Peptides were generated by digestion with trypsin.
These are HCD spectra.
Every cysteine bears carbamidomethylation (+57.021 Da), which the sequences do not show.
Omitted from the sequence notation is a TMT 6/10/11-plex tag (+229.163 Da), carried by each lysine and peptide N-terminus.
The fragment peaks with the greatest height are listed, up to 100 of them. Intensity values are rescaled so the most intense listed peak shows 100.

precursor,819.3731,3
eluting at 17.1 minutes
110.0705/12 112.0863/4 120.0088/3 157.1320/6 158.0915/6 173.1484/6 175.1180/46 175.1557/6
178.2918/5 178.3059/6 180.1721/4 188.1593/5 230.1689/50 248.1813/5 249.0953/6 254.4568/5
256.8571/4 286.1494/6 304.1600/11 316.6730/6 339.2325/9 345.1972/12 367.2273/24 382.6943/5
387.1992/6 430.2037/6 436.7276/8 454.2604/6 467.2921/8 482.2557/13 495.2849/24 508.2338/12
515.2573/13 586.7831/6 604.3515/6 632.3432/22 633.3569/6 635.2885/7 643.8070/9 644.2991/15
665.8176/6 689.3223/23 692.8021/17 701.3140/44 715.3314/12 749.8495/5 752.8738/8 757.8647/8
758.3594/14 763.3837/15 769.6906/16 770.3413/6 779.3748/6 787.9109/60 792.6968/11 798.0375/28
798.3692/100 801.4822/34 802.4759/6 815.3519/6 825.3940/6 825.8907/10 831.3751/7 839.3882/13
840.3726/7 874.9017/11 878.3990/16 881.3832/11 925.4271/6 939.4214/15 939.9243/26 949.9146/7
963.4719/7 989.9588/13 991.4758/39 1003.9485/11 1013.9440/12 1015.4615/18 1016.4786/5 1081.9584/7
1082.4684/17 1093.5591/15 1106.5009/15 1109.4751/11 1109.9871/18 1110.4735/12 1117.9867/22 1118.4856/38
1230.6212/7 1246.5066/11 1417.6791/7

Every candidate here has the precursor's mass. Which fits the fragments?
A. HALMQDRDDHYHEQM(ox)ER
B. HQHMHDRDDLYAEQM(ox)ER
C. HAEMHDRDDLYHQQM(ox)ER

The answer is HQHMHDRDDLYAEQM(ox)ER, option B.

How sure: very high
Matched peaks:
230.1689 → cleaved tag
175.1180 → y1
701.3140 → b9(2+)
991.4758 → y8-64
798.0375 → prec-64(3+)
939.9243 → b13(2+)+i
367.2273 → b1
495.2849 → b2
632.3432 → b3
1015.4615 → b6
692.8021 → b9-17(2+)
878.3990 → y7-64
939.4214 → b13(2+)
763.3837 → b4
1106.5009 → y9-64
644.2991 → y5-64
839.3882 → b11(2+)
515.2573 → y4-64
508.2338 → b6(2+)
715.3314 → y6-64
110.0705 → Imm-H
874.9017 → b12(2+)
304.1600 → y2
643.8070 → b8(2+)
339.2325 → a1
467.2921 → a2
635.2885 → b8-17(2+)
387.1992 → y3-64
286.1494 → y2-18
316.6730 → b3(2+)
604.3515 → a3
158.0915 → y1-17
112.0863 → Imm-R-17